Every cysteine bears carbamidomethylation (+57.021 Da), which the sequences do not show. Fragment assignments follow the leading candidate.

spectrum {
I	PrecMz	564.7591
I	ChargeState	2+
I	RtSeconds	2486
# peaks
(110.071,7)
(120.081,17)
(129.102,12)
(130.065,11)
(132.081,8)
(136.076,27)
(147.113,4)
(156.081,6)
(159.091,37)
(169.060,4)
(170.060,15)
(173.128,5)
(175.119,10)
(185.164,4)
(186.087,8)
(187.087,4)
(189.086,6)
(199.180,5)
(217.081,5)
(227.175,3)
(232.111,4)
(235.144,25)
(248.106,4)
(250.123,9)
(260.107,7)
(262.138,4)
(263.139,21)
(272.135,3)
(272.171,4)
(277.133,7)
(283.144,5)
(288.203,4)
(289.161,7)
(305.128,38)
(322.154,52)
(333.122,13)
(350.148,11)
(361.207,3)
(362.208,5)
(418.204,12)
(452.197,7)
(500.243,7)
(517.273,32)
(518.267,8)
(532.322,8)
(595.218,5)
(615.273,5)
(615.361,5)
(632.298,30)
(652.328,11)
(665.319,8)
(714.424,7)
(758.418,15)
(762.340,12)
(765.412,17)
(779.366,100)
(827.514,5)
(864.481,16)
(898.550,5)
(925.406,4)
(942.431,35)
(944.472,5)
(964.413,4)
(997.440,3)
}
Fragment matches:
120.081	immonium F
136.076	immonium Y
159.091	immonium W
272.135	y(2)-NH3
289.161	y(2)
322.154	a(2)
350.148	b(2)
418.204	y(3)
500.243	y(4)-NH3
517.273	y(4)
615.273	y(5)-NH3
632.298	y(5)
762.340	y(6)-NH3
779.366	y(6)
925.406	y(7)-NH3
942.431	y(7)
Candidate sequences:
  WYFDVERN (0.99)
Mods: none | Calculated mass: 1127.5036 Da | Intensity explained: 50% | Backbone bonds with an ion: 6 of 7 | Protein's organism: Homo sapiens | Observed mass: 1127.504 Da

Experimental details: The analysed material came from Homo sapiens. Fragmentation = HCD.